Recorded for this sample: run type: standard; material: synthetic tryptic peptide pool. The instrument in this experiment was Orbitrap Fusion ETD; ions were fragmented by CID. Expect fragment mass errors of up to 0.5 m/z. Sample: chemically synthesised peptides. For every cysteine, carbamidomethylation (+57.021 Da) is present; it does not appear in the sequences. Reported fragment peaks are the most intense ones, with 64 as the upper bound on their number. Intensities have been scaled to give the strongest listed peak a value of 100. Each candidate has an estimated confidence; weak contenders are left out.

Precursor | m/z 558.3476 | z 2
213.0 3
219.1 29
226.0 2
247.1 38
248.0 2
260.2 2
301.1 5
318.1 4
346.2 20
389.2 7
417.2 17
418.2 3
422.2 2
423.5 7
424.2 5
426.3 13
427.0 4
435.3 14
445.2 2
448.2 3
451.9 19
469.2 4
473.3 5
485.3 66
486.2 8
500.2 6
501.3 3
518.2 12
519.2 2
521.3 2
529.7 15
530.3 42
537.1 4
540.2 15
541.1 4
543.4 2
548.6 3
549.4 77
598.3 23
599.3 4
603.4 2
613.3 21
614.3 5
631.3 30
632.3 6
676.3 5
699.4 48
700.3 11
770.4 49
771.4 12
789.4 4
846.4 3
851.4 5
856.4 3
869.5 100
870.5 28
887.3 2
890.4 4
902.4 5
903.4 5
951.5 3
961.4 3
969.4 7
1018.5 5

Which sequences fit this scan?
FVVATLPQLK
ID confidence: near certain
Other candidates: none in contention

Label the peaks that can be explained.
219.1	a2
247.1	b2
260.2	y2
318.1	a3
346.2	b3
389.2	a4
417.2	b4
418.2	b4 isotope
426.3	y8-H2O^2+
435.3	y8^2+
485.3	y4
486.2	y4 isotope
500.2	b5-H2O
518.2	b5
519.2	b5 isotope
549.4	p-H2O^2+
598.3	y5
599.3	y5 isotope
603.4	a6
613.3	b6-H2O
614.3	b6-H2O isotope
631.3	b6
632.3	b6 isotope
699.4	y6
700.3	y6 isotope
770.4	y7
771.4	y7 isotope
851.4	y8-H2O
856.4	b8
869.5	y8
870.5	y8 isotope
969.4	b9